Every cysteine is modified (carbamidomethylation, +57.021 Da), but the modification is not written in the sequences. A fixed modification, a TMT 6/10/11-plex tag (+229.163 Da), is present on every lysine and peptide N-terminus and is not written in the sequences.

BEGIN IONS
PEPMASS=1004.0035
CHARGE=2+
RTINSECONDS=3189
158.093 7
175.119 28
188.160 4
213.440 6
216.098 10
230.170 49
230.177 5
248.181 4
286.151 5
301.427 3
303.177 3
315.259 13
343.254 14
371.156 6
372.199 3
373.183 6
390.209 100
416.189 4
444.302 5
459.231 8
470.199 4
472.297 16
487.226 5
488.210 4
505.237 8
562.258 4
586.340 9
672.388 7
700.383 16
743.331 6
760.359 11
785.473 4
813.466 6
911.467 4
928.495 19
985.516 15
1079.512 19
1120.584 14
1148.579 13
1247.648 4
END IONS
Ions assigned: 158.093: y1-NH3; 175.119: y1; 216.098: int(SQ); 230.170: whole tag; 286.151: y2-NH3; 303.177: y2; 315.259: a1; 343.254: b1; 371.156: int(PTGD); 372.199: y3-H2O; 373.183: y3-NH3; 390.209: y3; 444.302: a2; 472.297: b2; 487.226: y4-H2O; 488.210: y4-NH3; 505.237: y4; 562.258: y5; 586.340: b3; 672.388: a4; 700.383: b4; 743.331: y7-NH3; 760.359: y7; 785.473: a5; 813.466: b5; 911.467: b6-NH3; 928.495: b6; 985.516: b7; 1079.512: y10; 1120.584: a8; 1148.579: b8; 1247.648: b9
Peptide: LENNLDGYVPTGDSQR
Match confidence: 99%
PTMs: only the fixed ones; Backbone bonds with an ion: 14 of 15; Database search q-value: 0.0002; Species: Mus musculus; Residues the ladder does not order: P10-T11

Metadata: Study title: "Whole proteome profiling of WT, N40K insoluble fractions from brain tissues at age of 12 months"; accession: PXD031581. Sample source (organism): Mus musculus. Sample conditions: run type: fraction series; material: hippocampus; time: 12 months of age; extract: RIPA-insoluble fraction (8 M urea, 2% SDS); tmt mix: wild type and N40K transgenic; fraction: 33. Digestion was done with trypsin. Recorded with HCD fragmentation (instrument: Q Exactive HF).